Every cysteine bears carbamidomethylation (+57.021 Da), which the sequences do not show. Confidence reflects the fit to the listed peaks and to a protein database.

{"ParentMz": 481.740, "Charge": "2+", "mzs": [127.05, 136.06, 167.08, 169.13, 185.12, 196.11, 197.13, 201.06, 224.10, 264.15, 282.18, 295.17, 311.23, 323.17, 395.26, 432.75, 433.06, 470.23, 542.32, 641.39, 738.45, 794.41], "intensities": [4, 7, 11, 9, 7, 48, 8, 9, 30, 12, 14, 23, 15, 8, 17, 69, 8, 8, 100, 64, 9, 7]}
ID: GS[Phospho]PVFLPR[Label:13C(6)15N(4)]
Chance of being right: 99%
Formula: C35[13C]6H66N7[15N]4O13P
Intensity explained: 70%
Protein's organism: Homo sapiens
Marked peaks: 542.32 is y4 | 432.75 is precursor-H3PO4²⁺ | 641.39 is y5 | 224.10 is b3-H3PO4 | 395.26 is y3 | 282.18 is y2 | 169.13 is PV-CO internal | 470.23 is b5-H3PO4 | 323.17 is b4-H3PO4 | 197.13 is PV internal | 185.12 is y1 | 127.05 is b2-H3PO4

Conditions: The material is from Homo sapiens. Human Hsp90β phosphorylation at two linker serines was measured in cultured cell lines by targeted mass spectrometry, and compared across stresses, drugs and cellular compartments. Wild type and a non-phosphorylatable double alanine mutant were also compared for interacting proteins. Instrument | Orbitrap Fusion.